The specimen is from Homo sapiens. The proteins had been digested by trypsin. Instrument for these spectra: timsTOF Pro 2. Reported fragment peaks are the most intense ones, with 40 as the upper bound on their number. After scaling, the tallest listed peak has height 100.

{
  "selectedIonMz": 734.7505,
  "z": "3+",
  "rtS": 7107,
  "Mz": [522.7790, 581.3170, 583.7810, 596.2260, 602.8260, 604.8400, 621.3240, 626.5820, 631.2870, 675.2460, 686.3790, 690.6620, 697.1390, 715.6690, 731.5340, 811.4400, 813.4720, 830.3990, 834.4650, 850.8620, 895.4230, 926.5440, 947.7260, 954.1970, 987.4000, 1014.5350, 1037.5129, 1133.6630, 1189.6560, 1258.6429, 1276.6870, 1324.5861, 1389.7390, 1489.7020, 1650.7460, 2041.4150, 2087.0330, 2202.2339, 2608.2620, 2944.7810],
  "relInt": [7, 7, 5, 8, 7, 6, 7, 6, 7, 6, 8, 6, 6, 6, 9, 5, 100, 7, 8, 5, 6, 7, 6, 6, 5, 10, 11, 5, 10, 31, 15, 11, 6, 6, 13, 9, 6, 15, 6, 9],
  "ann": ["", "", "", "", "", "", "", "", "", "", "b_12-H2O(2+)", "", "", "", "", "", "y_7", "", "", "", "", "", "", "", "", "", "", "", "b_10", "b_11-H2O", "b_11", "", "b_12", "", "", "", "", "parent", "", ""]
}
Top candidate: KEKLDSVIEFSIPDSLLIR
Confidence: 60%
Not ruled out: none